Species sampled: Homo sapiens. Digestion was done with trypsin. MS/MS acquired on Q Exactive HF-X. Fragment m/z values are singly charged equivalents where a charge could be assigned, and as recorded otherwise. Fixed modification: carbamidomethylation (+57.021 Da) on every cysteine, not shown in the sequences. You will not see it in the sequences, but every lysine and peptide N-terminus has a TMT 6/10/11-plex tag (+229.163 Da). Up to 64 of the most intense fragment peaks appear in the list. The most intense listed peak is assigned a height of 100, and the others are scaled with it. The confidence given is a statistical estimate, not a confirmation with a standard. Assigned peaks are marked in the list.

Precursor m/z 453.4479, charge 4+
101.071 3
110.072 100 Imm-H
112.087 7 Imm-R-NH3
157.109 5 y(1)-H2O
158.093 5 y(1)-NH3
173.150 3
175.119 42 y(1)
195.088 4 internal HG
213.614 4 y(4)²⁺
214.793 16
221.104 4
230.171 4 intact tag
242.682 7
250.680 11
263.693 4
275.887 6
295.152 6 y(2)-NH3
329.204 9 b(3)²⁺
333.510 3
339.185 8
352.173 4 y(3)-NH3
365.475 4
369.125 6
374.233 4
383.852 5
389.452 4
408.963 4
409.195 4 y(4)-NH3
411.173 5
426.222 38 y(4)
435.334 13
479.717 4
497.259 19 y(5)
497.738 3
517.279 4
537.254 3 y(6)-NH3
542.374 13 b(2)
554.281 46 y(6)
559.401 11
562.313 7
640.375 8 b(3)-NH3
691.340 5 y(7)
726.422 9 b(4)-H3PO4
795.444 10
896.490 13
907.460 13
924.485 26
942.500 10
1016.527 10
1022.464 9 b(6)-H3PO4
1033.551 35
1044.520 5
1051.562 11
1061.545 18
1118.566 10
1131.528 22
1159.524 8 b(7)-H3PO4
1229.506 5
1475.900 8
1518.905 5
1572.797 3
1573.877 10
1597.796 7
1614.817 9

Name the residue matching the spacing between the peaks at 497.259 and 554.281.
Difference 57.022, in line with glycine (G) (residue mass 57.021).

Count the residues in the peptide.
Residue count: 13.

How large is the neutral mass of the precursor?
A neutral mass of 1809.762 Da follows from (m/z − 1.00728) × 4.

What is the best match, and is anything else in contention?
RRDS(ph)S(ph)EHGAGGHR
Assignment confidence: near certain

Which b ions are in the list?
b2 and b3.

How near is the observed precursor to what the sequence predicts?
Referenced to the computed m/z of 453.4479, the error is 0.0 ppm.

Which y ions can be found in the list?
y1, y4, y5, y6 and y7.

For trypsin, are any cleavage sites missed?
2, located after R1 and R2.